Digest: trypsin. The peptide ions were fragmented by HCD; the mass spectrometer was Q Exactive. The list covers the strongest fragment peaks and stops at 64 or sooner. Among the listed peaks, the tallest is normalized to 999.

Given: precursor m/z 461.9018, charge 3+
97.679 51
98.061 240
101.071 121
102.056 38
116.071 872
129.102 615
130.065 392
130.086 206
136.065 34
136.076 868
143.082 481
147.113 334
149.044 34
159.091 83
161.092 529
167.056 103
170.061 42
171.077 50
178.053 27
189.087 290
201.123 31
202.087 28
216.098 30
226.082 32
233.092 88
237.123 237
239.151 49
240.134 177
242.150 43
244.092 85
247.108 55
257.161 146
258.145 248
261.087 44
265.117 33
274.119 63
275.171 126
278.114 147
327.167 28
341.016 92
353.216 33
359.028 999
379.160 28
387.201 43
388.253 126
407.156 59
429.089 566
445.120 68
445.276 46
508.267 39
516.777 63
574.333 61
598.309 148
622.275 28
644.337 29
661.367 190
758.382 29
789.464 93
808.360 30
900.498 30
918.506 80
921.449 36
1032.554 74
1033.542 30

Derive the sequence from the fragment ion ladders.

From precursor m/z 461.9018 and charge 3+, the neutral mass comes to 1382.684 Da.

y series, read from the C-terminus, beginning at water plus a proton (19.018):
y1 147.113: +128.095 = K
y2 275.171: +128.058 = Q
y3 388.253: +113.082 = L/I
y4 574.333: +186.080 = W
y5 661.367: +87.034 = S
y6 789.464: +128.097 = K
y7 918.506: +129.042 = E
y8 1032.554: +114.048 = N
From the final y ion to the full peptide (MH+): 351.14 = a gap (residues unknown)

What the steps support is <351.14>NEKSWLQK; they leave the rest open. Leu and Ile weigh the same, so both are written L.

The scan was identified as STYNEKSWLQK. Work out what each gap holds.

STY accounts for the 351.14 gap (calc. 351.143).
The whole peptide comes to 1382.683 Da, against 1382.684 measured.

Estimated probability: 0.99
What each peak is:
147.11,y1+
275.17,y2+
388.25,y3+
574.33,y4+
661.37,y5+
789.46,y6+
918.51,y7+
1032.55,y8+
516.78,y8++
598.31,y9++
189.09,b2+
129.10,y1-H2O+
130.09,y1-NH3+
257.16,y2-H2O+
258.15,y2-NH3+
644.34,y5-NH3+
900.50,y7-H2O+
508.27,y8-NH3++
171.08,b2-H2O+
161.09,a2+
379.16,int(TYN)
387.20,int(SWL)
407.16,int(YNE)
101.07,Q immonium
102.06,E immonium
136.08,Y immonium
159.09,W immonium